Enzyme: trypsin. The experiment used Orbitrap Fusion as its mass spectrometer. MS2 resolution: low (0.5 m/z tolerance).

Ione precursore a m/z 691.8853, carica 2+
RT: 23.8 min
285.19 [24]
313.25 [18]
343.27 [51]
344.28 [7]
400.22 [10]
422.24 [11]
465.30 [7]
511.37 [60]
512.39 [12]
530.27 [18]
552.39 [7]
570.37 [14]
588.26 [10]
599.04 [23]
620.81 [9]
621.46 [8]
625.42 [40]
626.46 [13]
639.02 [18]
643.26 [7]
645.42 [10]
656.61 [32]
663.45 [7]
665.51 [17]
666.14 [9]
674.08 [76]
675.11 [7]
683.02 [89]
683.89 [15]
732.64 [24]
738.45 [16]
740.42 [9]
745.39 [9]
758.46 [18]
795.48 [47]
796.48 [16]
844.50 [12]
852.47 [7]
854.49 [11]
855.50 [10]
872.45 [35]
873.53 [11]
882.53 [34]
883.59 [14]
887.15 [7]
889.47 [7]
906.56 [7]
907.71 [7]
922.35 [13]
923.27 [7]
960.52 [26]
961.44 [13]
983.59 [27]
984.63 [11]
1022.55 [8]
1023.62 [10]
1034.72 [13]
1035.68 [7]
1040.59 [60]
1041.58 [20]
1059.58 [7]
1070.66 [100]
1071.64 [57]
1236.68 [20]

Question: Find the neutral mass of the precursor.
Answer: 1381.756 Da [(m/z − 1.00728) × 2].

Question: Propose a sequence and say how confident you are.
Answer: AAGISTSGLNPAPVK
How sure: 0.99

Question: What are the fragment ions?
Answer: 1070.66 is y(11), 683.02 is parent-H2O++, 1040.59 is b(12), 511.37 is y(5), 1071.64 is y(11) isotope, 343.27 is y(3), 795.48 is y(8), 625.42 is y(6), 872.45 is b(10), 882.53 is y(9), 656.61 is y(14)++, 983.59 is y(10), 285.19 is a(4), 1041.58 is b(12) isotope, 1236.68 is b(14), 313.25 is b(4), 758.46 is b(9), 738.45 is y(7), 796.48 is y(8) isotope, 570.37 is b(7)-H2O, 883.59 is y(9) isotope, 626.46 is y(6) isotope, 844.50 is a(10), 512.39 is y(5) isotope, 854.49 is b(10)-H2O, 873.53 is b(10) isotope, 984.63 is y(10) isotope, 588.26 is b(7), 645.42 is b(8), 1023.62 is b(12)-NH3, 400.22 is b(5), 620.81 is y(13)++, 740.42 is b(9)-H2O, 1022.55 is b(12)-H2O

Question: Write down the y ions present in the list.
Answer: y3, y5, y6, y7, y8, y9, y10, y11, y13 and y14.